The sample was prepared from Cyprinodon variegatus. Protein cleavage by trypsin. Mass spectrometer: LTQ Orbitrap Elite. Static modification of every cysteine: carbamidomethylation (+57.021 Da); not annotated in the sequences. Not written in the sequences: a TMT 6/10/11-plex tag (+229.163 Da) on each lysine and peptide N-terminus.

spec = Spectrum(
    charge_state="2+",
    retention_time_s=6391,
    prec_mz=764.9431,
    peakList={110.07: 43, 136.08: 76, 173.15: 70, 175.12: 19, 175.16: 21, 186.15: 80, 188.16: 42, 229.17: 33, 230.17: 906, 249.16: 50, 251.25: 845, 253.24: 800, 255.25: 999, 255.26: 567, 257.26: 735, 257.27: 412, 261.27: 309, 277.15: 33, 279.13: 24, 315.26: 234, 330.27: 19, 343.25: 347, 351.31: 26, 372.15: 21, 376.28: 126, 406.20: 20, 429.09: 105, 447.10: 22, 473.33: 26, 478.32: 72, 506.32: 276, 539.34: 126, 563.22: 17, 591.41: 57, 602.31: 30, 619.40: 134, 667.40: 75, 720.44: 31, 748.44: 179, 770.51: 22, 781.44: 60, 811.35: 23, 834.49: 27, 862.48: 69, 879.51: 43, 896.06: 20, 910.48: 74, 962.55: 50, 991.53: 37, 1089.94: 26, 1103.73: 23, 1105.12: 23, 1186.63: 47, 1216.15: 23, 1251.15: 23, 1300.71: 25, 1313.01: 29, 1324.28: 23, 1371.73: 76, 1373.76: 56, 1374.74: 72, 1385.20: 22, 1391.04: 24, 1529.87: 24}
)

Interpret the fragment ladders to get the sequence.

The precursor ion (m/z 764.9431, charge 2+) has a neutral mass of 1527.872 Da.

In the y series, reading runs from the C-terminus and begins at water plus a proton (19.018):
y1 376.28: +357.26 = K(+229.16)
y2 539.34: +163.06 = Y
y3 667.40: +128.06 = Q
y4 781.44: +114.04 = N
y5 910.48: +129.04 = E
y7 1186.63: +276.15 = a gap that could be L/I + Y
MH+ minus the last y ion: 342.25 = L/I with the terminal +229.16

From a start of one proton (1.007), the b ions read from the N-terminal end:
b1 343.25: +342.24 = L/I with the terminal +229.16
b2 506.32: +163.07 = Y
b3 619.40: +113.08 = L/I
b4 748.44: +129.04 = E
b5 862.48: +114.04 = N
From: last b ion; to: whole peptide (MH+ - H2O); difference: 648.39 = a gap (residues unknown)

Matched to LYLENQYK, 1527.870 Da calc. The masses do not tell L from I, so that choice is not read from the ladders.

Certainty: 99%
Peak annotations: immonium Y at 136.08, cleaved tag at 230.17, a(1) at 315.26, b(1) at 343.25, int ENQ at 372.15, y(1) at 376.28, int YLE at 406.20, a(2) at 478.32, b(2) at 506.32, y(2) at 539.34, a(3) at 591.41, b(3) at 619.40, y(3) at 667.40, b(4) at 748.44, y(4) at 781.44, a(5) at 834.49, b(5) at 862.48, y(5) at 910.48, y(7) at 1186.63